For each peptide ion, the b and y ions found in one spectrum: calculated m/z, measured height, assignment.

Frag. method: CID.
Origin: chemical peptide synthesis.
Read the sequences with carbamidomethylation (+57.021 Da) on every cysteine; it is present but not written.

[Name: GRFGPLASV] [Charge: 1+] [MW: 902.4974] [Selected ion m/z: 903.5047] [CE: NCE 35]
# m/z,height,Ion
361.198,15,b3
418.220,15,b4
486.292,77,y5
543.314,23,y6
628.357,23,b6
690.382,23,y7
699.394,46,b7
786.426,100,b8
846.483,8,y8

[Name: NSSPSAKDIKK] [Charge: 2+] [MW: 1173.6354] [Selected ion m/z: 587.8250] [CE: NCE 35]
# m/z,height,Ion
202.082,23,b2
275.208,6,y2
289.114,8,b3
388.292,45,y3
394.183,2,b8++
443.771,18,y8++
473.199,5,b5
487.287,47,y9++
503.319,5,y4
514.772,6,b10++
530.803,28,y10++
544.236,3,b6
631.414,2,y5
787.358,61,b8
789.483,8,y7
886.536,100,y8
900.442,34,b9
973.568,10,y9
1028.537,39,b10

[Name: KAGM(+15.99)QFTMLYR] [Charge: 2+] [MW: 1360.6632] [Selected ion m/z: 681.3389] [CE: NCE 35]
# m/z,height,Ion
200.139,5,b2
257.161,3,b3
338.182,25,y2
340.165,20,b6++
342.181,2,y5++
404.196,7,b4
451.266,37,y3
479.744,5,y7++
512.751,2,b9++
532.255,7,b5
553.262,12,y8++
582.307,29,y4
594.283,5,b10++
617.291,39,y10++
683.354,10,y5
780.371,8,b7
830.423,66,y6
911.411,10,b8
958.482,53,y7
1024.495,29,b9
1105.517,12,y8
1162.538,86,y9
1187.559,22,b10
1233.575,100,y10

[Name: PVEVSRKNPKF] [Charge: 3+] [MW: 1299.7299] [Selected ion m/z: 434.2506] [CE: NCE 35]
# m/z,height,Ion
166.086,5,y1
197.128,12,b2
326.171,4,b3
334.690,1,b6++
391.234,6,y3
395.240,2,y6++
398.737,5,b7++
425.239,9,b4
455.759,5,b8++
488.290,13,y8++
504.285,2,b9++
512.271,2,b5
552.812,100,y9++
568.333,35,b10++
602.346,42,y10++
910.510,2,b8

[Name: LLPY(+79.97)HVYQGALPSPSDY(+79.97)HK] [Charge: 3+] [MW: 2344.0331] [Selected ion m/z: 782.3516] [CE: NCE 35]
# m/z,height,Ion
227.175,3,b2
321.618,2,y4++
413.660,3,y6++
457.176,3,y7++
483.728,3,b7++
505.703,41,y8++
527.201,6,y3
547.757,2,b8++
562.245,17,y9++
567.258,2,b4
576.268,3,b9++
597.763,9,y10++
611.786,39,b10++
626.274,8,y11++
642.228,3,y4
668.328,25,b11++
690.303,6,y12++
704.317,8,b5
716.855,8,b12++
729.260,8,y5
760.371,23,b13++
771.835,8,y13++
803.385,5,b6
821.369,3,y14++
826.313,11,y6
889.898,5,y15++
909.927,3,b16++
913.345,6,y7
966.448,3,b7
1010.398,67,y8
1011.413,31,y16++
1031.442,3,b17++
1059.940,100,y17++
1094.507,5,b8
1099.971,3,b18++
1116.482,3,y18++
1123.482,5,y9
1222.566,9,b10
1251.541,2,y11
1335.650,17,b11